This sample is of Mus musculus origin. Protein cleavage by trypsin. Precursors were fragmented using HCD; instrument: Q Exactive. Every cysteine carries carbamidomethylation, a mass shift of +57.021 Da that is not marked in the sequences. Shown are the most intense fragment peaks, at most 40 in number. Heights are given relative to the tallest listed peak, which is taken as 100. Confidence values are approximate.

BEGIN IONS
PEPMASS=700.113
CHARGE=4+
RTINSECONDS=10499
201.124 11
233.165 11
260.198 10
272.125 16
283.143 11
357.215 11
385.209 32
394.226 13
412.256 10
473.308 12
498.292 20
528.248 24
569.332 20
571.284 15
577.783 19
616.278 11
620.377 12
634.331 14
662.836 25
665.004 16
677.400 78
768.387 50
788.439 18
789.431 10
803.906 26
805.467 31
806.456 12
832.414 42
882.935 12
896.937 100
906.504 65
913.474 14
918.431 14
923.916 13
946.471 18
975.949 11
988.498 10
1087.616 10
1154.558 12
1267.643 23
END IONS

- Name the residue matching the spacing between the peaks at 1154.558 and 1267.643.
  The residue mass of leucine or isoleucine (L/I) is 113.084, which matches the gap of 113.085.

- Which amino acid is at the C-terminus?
  Lysine [K].

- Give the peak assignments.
  260.20 [y2 +LK] | 473.31 [y5 +AAA] | 620.38 [y6 +F] | 677.40 [y7 +G] | 805.47 [y8 +Q] | 906.50 [y9 +T] | 918.43 [b8] | 528.25 [b9++ +H] | 1154.56 [b10 +V] | 577.78 [b10++] | 1267.64 [b11 +L] | 634.33 [b11++] | 662.84 [b12++ +G] | 768.39 [b14++ +PN] | 803.91 [b15++ +A] | 832.41 [b16++ +G] | 896.94 [b17++ +E] | 946.47 [b18++ +V] | 665.00 [b19+++ +T] | 788.44 [y8-NH3] | 201.12 [internal-VT]

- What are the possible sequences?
  - DDERVVGFHVLGPNAGEVTQGFAAALK [very high, 99%]

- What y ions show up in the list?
  y2, y5, y6, y7, y8 and y9.

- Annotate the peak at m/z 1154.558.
  For m/z 1154.558, the assignment is b10: the first 10 residues (DDERVVGFHV), charge 1+.

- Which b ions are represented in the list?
  b8, b9, b10, b11, b12, b14, b15, b16, b17, b18 and b19.